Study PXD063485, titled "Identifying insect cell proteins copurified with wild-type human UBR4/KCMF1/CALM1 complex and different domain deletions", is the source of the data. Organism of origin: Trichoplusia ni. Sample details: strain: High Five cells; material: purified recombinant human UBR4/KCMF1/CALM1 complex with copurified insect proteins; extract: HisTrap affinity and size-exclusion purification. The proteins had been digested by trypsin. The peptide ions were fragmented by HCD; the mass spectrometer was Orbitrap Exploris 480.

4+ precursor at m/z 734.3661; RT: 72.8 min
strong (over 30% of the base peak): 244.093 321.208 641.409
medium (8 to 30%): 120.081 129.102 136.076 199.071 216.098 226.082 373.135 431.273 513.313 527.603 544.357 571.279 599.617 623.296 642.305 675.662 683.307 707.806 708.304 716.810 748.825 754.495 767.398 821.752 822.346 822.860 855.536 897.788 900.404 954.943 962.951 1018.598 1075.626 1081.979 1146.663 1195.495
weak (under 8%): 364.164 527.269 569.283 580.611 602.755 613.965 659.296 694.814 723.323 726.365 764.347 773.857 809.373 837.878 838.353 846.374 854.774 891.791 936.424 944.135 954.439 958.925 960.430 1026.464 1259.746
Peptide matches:
1. NEEVYGVHSTYDH[Carbamidomethyl]SLAGYTLPLQRK, 35%
2. NEEVYGVH[Carbamidomethyl]STYDHSLAGYTLPLQRK, 30%
3. NEEVYGVHSTYD[Carbamidomethyl]HSLAGYTLPLQRK, 5%
4. something unlisted, 30%
Localization is not certain.
Observed mass: 2933.435 Da
Annotation (top candidate):
y3+: 431.27
y4+: 544.36
y5+: 641.41
y5++: 321.21
y6+: 754.50
y7+: 855.54
y8+: 1018.60
y9+: 1075.63
y10+: 1146.66
y11+: 1259.75
y20+++: 767.40
y21+++: 821.75
y22+++: 854.77
y23+++: 897.79
b2+: 244.09
b3+: 373.14
b14++: 838.35
b17++: 958.93
y1-H2O+: 129.10
b2-H2O+: 226.08
b19-H2O++: 1081.98
a2+: 216.10
imm Y: 136.08